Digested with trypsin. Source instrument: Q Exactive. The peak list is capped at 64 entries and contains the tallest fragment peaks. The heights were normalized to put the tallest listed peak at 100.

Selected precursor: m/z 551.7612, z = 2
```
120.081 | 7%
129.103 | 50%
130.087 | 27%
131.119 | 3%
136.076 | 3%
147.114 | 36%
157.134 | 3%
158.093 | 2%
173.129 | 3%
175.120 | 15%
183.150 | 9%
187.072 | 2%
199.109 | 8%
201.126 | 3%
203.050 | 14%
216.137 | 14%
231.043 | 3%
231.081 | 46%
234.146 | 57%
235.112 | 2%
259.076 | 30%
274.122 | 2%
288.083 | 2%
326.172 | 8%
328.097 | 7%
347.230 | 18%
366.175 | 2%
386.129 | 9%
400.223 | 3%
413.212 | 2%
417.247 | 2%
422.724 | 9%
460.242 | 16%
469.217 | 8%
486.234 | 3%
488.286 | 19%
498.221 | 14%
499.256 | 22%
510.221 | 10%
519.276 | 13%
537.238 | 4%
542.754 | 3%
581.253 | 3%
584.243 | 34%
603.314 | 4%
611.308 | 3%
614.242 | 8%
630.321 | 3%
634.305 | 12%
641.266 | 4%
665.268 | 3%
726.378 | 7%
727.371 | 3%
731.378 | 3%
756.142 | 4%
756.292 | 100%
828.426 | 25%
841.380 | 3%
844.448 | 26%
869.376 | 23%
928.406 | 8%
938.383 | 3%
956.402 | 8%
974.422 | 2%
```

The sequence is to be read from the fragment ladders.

Precursor m/z = 551.7612, charge = 2+, neutral mass = 1101.508 Da.

y ions in order from the C-terminus, measured from water plus a proton (19.018):
y1 147.114: +128.096 = K
y2 234.146: +87.032 = S
y3 347.230: +113.084 = L/I
y5 519.276: +172.046 = a gap (could be D + G, in either order)
y6 634.305: +115.029 = D
y8 844.448: +210.143 = a gap (could be L/I + P, in either order)
Difference between MH+ and the last y ion: 258.07 = maybe E + E

b-ion series, N-terminus onward, starting at 1.007 (a proton):
b2 259.076: +258.069 = maybe E + E
b4 469.217: +210.141 = a gap (could be L/I + P, in either order)
b5 584.243: +115.026 = D
b6 641.266: +57.023 = G
b7 756.292: +115.026 = D
b8 869.376: +113.084 = L/I
b9 956.402: +87.026 = S
Between the last b ion and the whole peptide (MH+ - H2O): 128.10 = K

Putting the steps together: <258.069><210.141>DGDLSK. This is not a full sequence. Read L as L or I.

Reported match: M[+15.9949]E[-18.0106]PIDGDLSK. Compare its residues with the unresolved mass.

258.069 = M[+15.9949]E[-18.0106] (calculated 258.067)
210.141 = PI (calculated 210.137)
Calculated mass 1101.501 Da; observed 1101.508 Da.

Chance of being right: 90%
Fragment ions: y1-H2O = 129.103; y1-NH3 = 130.087; y1 = 147.114; int(LS-CO) = 173.129; int(LS) = 201.126; y2-H2O = 216.137; a2 = 231.081; y2 = 234.146; b2 = 259.076; int(DGD) = 288.083; int(PID) = 326.172; y3 = 347.230; y8++ = 422.724; b4 = 469.217; int(PIDGD) = 498.221; y5 = 519.276; precursor-H2O++ = 542.754; b5 = 584.243; int(PIDGDL) = 611.308; y6 = 634.305; b6 = 641.266; b7 = 756.292; a8 = 841.380; y8 = 844.448; b8 = 869.376; b9-H2O = 938.383; b9 = 956.402